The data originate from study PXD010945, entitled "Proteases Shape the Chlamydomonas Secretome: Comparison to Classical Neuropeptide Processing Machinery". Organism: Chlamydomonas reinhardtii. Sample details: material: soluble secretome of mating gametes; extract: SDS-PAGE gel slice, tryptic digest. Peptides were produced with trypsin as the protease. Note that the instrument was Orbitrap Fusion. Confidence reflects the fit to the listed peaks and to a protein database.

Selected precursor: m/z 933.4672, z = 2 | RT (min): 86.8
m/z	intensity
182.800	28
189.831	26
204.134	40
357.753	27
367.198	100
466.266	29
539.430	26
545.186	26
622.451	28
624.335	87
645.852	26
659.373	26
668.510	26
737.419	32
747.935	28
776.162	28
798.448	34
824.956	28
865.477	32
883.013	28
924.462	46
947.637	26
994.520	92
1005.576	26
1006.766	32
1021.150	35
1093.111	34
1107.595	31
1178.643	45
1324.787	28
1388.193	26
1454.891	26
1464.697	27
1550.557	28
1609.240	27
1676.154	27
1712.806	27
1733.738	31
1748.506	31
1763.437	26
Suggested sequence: GAQADGSTAIEQISAVYGK - secure, 99%
Formula: C79H128N22O30
Precursor mass error: +1.7 ppm
Share of listed intensity explained: 39%
Cleavages seen: 9 of 18
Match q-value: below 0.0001
Protein: Uncharacterized protein (CHLRE_11g481500v5, A0A2K3D8R8)
Protein positions: 312-330
Order taken from the database: G1-T8, S14-A15, G18-K19
What each peak is:
182.800	28	unassigned
189.831	26	unassigned
204.134	40	y2
357.753	27	unassigned
367.198	100	y3
466.266	29	y4
539.430	26	unassigned
545.186	26	unassigned
622.451	28	unassigned
624.335	87	y6
645.852	26	unassigned
659.373	26	unassigned
668.510	26	unassigned
737.419	32	y7
747.935	28	unassigned
776.162	28	unassigned
798.448	34	unassigned
824.956	28	unassigned
865.477	32	y8
883.013	28	unassigned
924.462	46	precursor-H2O++
947.637	26	unassigned
994.520	92	y9
1005.576	26	unassigned
1006.766	32	unassigned
1021.150	35	unassigned
1093.111	34	unassigned
1107.595	31	y10
1178.643	45	y11
1324.787	28	unassigned
1388.193	26	unassigned
1454.891	26	unassigned
1464.697	27	unassigned
1550.557	28	unassigned
1609.240	27	unassigned
1676.154	27	unassigned
1712.806	27	unassigned
1733.738	31	unassigned
1748.506	31	unassigned
1763.437	26	unassigned